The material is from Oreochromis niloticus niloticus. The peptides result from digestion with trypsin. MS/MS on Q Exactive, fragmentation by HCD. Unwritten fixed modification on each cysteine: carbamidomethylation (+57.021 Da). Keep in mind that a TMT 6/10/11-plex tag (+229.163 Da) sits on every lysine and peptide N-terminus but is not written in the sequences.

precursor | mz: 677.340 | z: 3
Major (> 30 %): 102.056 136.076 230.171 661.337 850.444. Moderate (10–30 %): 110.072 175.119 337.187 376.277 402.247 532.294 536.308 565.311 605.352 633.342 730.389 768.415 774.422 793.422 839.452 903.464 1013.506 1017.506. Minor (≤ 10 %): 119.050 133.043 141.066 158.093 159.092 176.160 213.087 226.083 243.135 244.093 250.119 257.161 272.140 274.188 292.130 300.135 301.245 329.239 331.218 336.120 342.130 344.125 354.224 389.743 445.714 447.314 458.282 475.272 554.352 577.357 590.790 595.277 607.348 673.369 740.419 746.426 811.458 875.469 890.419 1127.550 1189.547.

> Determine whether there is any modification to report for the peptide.
No, there is none to report.

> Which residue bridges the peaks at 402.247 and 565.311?
gap=163.064; residue=tyrosine (Y); residue mass=163.063

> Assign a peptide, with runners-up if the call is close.
TGSGEIENYGDIYQVR (0.99)

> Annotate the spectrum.
175.119 [y1], 274.188 [y2], 402.247 [y3], 565.311 [y4], 793.422 [y6], 850.444 [y7], 1013.506 [y8], 1127.550 [y9], 331.218 [b1], 475.272 [b3], 532.294 [b4], 661.337 [b5], 774.422 [b6], 903.464 [b7], 1017.506 [b8], 158.093 [y1-NH3], 257.161 [y2-NH3], 633.342 [a5], 746.426 [a6], 875.469 [a7], 226.083 [int(EN-H2O)], 243.135 [int(EI)], 244.093 [int(EN)], 292.130 [int(YQ)], 336.120 [int(YGD)], 102.056 [immonium E], 136.076 [immonium Y], 230.171 [intact tag]

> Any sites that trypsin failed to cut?
None were missed.

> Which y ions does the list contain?
y1, y2, y3, y4, y6, y7, y8 and y9.

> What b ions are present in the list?
b1, b3, b4, b5, b6, b7 and b8.

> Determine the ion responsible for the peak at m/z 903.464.
At m/z 903.464 the ion is b7, which denotes the first 7 residues (TGSGEIE), charge 1+.